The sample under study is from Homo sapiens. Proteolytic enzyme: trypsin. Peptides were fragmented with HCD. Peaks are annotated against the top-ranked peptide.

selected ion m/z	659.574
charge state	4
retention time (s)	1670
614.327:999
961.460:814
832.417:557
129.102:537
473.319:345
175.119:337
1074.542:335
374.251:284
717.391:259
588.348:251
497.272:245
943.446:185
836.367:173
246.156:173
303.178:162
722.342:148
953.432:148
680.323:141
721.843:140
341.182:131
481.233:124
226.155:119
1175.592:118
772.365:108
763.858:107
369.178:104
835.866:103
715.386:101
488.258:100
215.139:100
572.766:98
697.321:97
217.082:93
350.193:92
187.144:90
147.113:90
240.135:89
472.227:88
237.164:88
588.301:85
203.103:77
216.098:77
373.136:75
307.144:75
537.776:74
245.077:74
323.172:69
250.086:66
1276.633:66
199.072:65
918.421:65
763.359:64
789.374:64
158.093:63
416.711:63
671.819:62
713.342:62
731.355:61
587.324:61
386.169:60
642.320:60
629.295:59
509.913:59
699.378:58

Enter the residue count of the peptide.
The peptide is 24 residues long.

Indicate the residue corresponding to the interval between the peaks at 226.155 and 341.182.
The gap amounts to 115.027; the matching residue is aspartate (D) at residue mass 115.027.

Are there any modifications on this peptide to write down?
Nope.

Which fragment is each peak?
175.12 -> y1, 246.16 -> y2, 374.25 -> y3, 473.32 -> y4, 237.16 -> y4^2, 588.35 -> y5, 717.39 -> y6, 832.42 -> y7, 416.71 -> y7^2, 961.46 -> y8, 481.23 -> y8^2, 1074.54 -> y9, 537.78 -> y9^2, 1175.59 -> y10, 588.30 -> y10^2, 1276.63 -> y11, 226.16 -> b2, 341.18 -> b3, 497.27 -> b5, 680.32 -> b13^2, 158.09 -> y1-17, 699.38 -> y6-18, 350.19 -> y6-18^2, 943.45 -> y8-18, 472.23 -> y8-18^2, 323.17 -> b3-18, 240.14 -> b5-18^2, 721.84 -> b14-18^2, 772.37 -> b15-18^2, 187.14 -> int(TI-28), 199.07 -> int(ES-18), 203.10 -> int(TT), 215.14 -> int(TI), 216.10 -> int(NT), 217.08 -> int(ES), 245.08 -> int(ED), 369.18 -> int(PDGV), 722.34 -> b14-18^2 isotope

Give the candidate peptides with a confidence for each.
{"KPDGVKESTESSNTTIEDEDVKAR": 0.99}

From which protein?
Calcium/calmodulin-dependent protein kinase type II subunit delta (CAMK2D, Q13557), residues 323 to 346.

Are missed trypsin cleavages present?
2 left uncut: after K6 and K22.